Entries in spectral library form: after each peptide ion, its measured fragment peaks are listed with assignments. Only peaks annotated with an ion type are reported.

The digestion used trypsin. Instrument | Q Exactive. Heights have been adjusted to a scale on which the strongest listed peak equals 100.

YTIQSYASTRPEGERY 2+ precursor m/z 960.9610
mass 187.14, RelativeIntensity 2, id int TI-CO
mass 215.14, RelativeIntensity 2, id int TI
mass 216.10, RelativeIntensity 3, id int QS
mass 237.12, RelativeIntensity 8, id a2
mass 242.15, RelativeIntensity 9, id int IQ
mass 247.11, RelativeIntensity 8, id b2-H2O
mass 265.12, RelativeIntensity 14, id b2
mass 321.16, RelativeIntensity 2, id y2-NH3
mass 329.18, RelativeIntensity 1, id int IQS
mass 338.18, RelativeIntensity 15, id y2
mass 343.20, RelativeIntensity 2, id int TIQ
mass 360.19, RelativeIntensity 10, id b3-H2O
mass 524.25, RelativeIntensity 29, id y4
mass 583.28, RelativeIntensity 2, id y10 2+
mass 593.29, RelativeIntensity 2, id b5
mass 664.82, RelativeIntensity 1, id y11 2+
mass 708.33, RelativeIntensity 2, id y12 2+
mass 733.31, RelativeIntensity 2, id y6-NH3
mass 750.34, RelativeIntensity 23, id y6
mass 772.36, RelativeIntensity 4, id y13 2+
mass 809.39, RelativeIntensity 1, id b7-H2O
mass 827.40, RelativeIntensity 2, id b7
mass 828.91, RelativeIntensity 2, id y14 2+
mass 870.42, RelativeIntensity 17, id b15 2+
mass 879.43, RelativeIntensity 100, id y15 2+
mass 889.41, RelativeIntensity 2, id y7-NH3
mass 951.95, RelativeIntensity 22, id precursor-H2O 2+
mass 952.46, RelativeIntensity 32, id precursor-NH3 2+
mass 990.47, RelativeIntensity 5, id y8-NH3
mass 1077.49, RelativeIntensity 12, id y9-NH3
mass 1148.53, RelativeIntensity 12, id y10-NH3
mass 1171.58, RelativeIntensity 15, id b10
mass 1311.60, RelativeIntensity 11, id y11-NH3
mass 1369.69, RelativeIntensity 2, id a12
mass 1397.67, RelativeIntensity 21, id b12
mass 1526.69, RelativeIntensity 11, id y13-NH3
mass 1583.75, RelativeIntensity 9, id b14
mass 1639.78, RelativeIntensity 2, id y14-NH3
mass 1640.79, RelativeIntensity 4, id y14-NH3 13C
Assignment confidence: near certain, 99%

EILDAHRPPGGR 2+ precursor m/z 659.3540
mass 155.08, RelativeIntensity 2, id int PG
mass 157.11, RelativeIntensity 7, id y1-H2O
mass 158.09, RelativeIntensity 4, id y1-NH3
mass 159.08, RelativeIntensity 2, id int DA-CO
mass 175.12, RelativeIntensity 35, id y1
mass 187.07, RelativeIntensity 2, id int DA
mass 201.12, RelativeIntensity 3, id int LD-CO
mass 209.10, RelativeIntensity 3, id int AH
mass 215.14, RelativeIntensity 48, id a2
mass 229.12, RelativeIntensity 5, id int LD
mass 232.14, RelativeIntensity 3, id y2
mass 243.13, RelativeIntensity 19, id b2
mass 294.17, RelativeIntensity 2, id int HR
mass 338.21, RelativeIntensity 2, id b3-H2O
mass 365.20, RelativeIntensity 4, id int AHR
mass 369.19, RelativeIntensity 3, id y4-NH3
mass 386.21, RelativeIntensity 8, id y4
mass 388.72, RelativeIntensity 4, id y7 2+
mass 415.73, RelativeIntensity 4, id y8-NH3 2+
mass 424.24, RelativeIntensity 100, id y8 2+
mass 466.24, RelativeIntensity 11, id y5-NH3
mass 473.24, RelativeIntensity 3, id y9-NH3 2+
mass 481.75, RelativeIntensity 7, id y9 2+
mass 483.27, RelativeIntensity 99, id y5
mass 529.78, RelativeIntensity 2, id y10-NH3 2+
mass 586.32, RelativeIntensity 3, id y11-NH3 2+
mass 594.83, RelativeIntensity 20, id y11 2+
mass 622.34, RelativeIntensity 16, id y6-NH3
mass 650.35, RelativeIntensity 64, id precursor-H2O 2+
mass 650.85, RelativeIntensity 74, id precursor-NH3 2+
mass 679.33, RelativeIntensity 7, id b6
mass 759.40, RelativeIntensity 15, id y7-NH3
mass 817.42, RelativeIntensity 3, id b7-H2O
mass 818.42, RelativeIntensity 9, id b7-NH3
mass 830.44, RelativeIntensity 10, id y8-NH3
mass 835.44, RelativeIntensity 24, id b7
mass 847.46, RelativeIntensity 3, id y8
mass 945.46, RelativeIntensity 13, id y9-NH3
mass 1058.56, RelativeIntensity 9, id y10-NH3
mass 1143.59, RelativeIntensity 12, id b11
Assignment confidence: near certain, 99%